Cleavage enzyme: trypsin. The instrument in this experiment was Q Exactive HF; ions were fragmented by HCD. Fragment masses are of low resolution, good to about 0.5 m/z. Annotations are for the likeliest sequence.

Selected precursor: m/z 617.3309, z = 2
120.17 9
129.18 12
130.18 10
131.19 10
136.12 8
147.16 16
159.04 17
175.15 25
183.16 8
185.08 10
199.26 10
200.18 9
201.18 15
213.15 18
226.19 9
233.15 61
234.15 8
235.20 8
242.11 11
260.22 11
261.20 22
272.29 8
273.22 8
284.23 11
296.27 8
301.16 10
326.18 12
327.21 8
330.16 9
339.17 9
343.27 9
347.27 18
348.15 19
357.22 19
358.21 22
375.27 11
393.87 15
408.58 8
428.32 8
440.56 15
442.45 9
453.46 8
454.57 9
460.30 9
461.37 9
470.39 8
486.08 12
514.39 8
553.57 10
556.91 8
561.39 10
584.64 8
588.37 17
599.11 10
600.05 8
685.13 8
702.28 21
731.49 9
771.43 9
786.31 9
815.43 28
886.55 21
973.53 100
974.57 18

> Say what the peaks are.
175.15: y1
375.27: y3
588.37: y5
702.28: y6
815.43: y7
886.55: y8
973.53: y9
261.20: b2
348.15: b3
357.22: y3-H2O
358.21: y3-NH3
330.16: b3-H2O
514.39: b5-H2O
233.15: a2
974.57: y9 13C

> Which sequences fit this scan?
FISALNNVAER, 99%

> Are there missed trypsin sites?
None present.

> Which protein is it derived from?
DNA helicase MCM8 (MCM8, Q9UJA3), residues 779 to 789.